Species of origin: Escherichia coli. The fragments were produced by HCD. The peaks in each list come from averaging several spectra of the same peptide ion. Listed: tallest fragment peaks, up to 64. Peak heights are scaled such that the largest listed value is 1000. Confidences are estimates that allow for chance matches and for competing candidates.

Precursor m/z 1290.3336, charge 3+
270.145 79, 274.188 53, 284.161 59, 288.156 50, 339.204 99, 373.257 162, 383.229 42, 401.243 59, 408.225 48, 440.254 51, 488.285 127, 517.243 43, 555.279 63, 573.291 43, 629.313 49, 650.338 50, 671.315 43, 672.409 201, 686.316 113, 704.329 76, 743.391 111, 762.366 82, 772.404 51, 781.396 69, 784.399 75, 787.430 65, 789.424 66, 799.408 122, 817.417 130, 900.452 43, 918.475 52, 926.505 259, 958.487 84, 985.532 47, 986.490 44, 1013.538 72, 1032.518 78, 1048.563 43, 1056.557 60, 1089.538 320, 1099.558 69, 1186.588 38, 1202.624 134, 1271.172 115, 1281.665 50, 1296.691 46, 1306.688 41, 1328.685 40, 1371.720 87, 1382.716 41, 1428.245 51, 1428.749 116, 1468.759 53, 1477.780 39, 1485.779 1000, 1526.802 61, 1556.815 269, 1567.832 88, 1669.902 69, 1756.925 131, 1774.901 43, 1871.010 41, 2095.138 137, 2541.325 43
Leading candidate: STVLMDGIPVPFAPYGQ[Deamidated]PQLSLAPVSLGNMDAIDVVR, low; or STVLMDGIPVPFAPYGQPQ[Deamidated]LSLAPVSLGNMDAIDVVR, low
Protein's organism: Escherichia coli
Fragment assignments for the first candidate:
  270.145 b3-H2O
  274.188 y2
  284.161 internal PVS
  288.156 b3
  339.204 internal PQL
  373.257 y3
  383.229 b4-H2O
  401.243 b4
  488.285 y4
  672.409 y6
  686.316 b7-H2O
  704.329 b7
  743.391 y14++
  787.430 y7
  789.424 a8
  799.408 b8-H2O
  817.417 b8
  900.452 y8-H2O
  918.475 y8
  926.505 y18-H2O++
  985.532 a10
  1013.538 b10
  1032.518 y9
  1089.538 y10
  1202.624 y11
  1271.172 y24++
  1306.688 y25++
  1328.685 b13
  1428.749 y27++
  1468.759 y14-NH3
  1485.779 y14
  1526.802 y29++
  1556.815 y15
  1669.902 y16
  1756.925 y17
  1774.901 b17
  2095.138 y20
  2541.325 y24